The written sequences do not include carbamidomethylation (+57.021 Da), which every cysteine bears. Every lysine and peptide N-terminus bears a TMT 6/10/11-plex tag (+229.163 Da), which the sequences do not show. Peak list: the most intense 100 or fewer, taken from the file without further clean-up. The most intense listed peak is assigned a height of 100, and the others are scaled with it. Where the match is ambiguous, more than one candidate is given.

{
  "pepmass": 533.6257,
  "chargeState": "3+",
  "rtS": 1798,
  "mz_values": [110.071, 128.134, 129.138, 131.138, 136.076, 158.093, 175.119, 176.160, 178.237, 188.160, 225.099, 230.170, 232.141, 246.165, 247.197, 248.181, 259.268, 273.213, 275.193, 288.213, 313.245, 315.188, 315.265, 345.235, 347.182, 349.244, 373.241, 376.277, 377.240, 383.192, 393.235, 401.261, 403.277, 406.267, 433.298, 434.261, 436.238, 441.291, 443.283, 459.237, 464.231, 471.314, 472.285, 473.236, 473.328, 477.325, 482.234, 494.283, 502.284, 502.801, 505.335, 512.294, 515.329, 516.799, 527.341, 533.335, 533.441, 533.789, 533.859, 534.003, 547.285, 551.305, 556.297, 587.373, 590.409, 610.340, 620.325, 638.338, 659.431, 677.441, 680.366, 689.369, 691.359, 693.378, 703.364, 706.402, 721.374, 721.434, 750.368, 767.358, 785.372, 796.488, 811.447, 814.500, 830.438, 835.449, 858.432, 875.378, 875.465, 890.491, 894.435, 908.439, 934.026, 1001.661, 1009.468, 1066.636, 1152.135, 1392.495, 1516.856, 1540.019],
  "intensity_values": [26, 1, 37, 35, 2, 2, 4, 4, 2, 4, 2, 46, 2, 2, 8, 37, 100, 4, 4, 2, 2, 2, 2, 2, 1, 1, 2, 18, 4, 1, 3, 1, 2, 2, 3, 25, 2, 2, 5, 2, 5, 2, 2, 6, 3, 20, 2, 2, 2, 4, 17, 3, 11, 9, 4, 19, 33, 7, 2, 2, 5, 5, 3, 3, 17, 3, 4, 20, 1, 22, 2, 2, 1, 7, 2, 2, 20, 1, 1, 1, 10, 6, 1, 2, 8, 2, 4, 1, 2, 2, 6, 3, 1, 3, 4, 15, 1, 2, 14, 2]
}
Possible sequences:
#1 YTGSM(+15.99)HSLTK (confidence 99%)
PTMs: oxidation on M5
Elemental formula: C64[13C]8H117N15[15N]2O21S
Theoretical neutral mass: 1597.8540 Da
Mass error: +0.8 ppm
Intensity explained: 40%
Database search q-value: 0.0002
Residues whose order the peaks leave open: none
Ions assigned:
imm(H) 110.071
reporter 128.134
reporter 129.138
reporter 131.138
imm(Y) 136.076
intact tag 230.170
y(1) 376.277
b(1) 393.235
y(2) 477.325
b(2) 494.283
prec-CH4SO 3+ 512.294
b(3) 551.305
y(3) 590.409
a(4) 610.340
b(4)-H2O 620.325
b(4) 638.338
y(4)-H2O 659.431
y(4) 677.441
b(5)-CH4SO 721.374
b(5)-H2O 767.358
b(5) 785.372
y(5)-H2O 796.488
y(5) 814.500
b(6)-CH4SO 858.432
b(7) 1009.468

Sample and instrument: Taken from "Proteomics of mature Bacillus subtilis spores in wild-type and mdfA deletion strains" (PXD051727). Material from Bacillus subtilis PY79 was analysed. Sample details: strain: PY79; material: mature spores; extract: high pH reversed-phase peptide fraction; fraction: 7. Protease: trypsin. Data were collected on Orbitrap Fusion.